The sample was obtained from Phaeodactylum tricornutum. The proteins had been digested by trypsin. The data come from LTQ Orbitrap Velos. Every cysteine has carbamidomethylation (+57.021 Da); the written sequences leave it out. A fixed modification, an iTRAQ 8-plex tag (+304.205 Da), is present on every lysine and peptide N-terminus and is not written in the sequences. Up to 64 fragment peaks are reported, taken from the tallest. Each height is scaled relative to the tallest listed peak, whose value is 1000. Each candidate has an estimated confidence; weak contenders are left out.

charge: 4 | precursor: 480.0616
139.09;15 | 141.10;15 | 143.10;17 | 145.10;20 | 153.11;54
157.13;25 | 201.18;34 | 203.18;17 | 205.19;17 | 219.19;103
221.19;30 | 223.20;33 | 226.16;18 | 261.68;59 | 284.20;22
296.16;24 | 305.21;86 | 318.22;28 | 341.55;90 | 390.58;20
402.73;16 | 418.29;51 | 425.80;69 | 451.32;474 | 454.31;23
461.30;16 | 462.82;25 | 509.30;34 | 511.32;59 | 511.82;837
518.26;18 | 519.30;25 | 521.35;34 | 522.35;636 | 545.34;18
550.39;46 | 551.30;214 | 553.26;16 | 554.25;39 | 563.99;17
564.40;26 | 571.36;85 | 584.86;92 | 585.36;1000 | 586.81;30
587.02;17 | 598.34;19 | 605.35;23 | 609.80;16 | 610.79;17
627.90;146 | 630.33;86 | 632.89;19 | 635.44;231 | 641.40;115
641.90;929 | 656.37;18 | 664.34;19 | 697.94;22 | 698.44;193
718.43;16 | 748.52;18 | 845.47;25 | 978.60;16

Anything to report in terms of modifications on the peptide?
No modifications to list.

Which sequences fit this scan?
LKGDFLLAK 99%

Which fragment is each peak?
226.16: y1++; 261.68: y2++; 305.21: cleaved tag; 318.22: y3++; 418.29: b1; 425.80: b2++; 451.32: y1; 454.31: b3++; 511.82: b4++; 522.35: y2; 585.36: b5++; 632.89: b6-H2O++; 635.44: y3; 641.90: b6++; 698.44: b7++; 748.52: y4

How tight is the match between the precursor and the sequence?
-2.8 ppm, based on a calculated m/z of 480.0630.

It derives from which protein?
Uncharacterized protein (PHATRDRAFT_48485, B7G7B1), residues 519 to 527.

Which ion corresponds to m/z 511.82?
The peak at m/z 511.82 belongs to b4++, i.e. the first 4 residues (LKGD), charge 2+.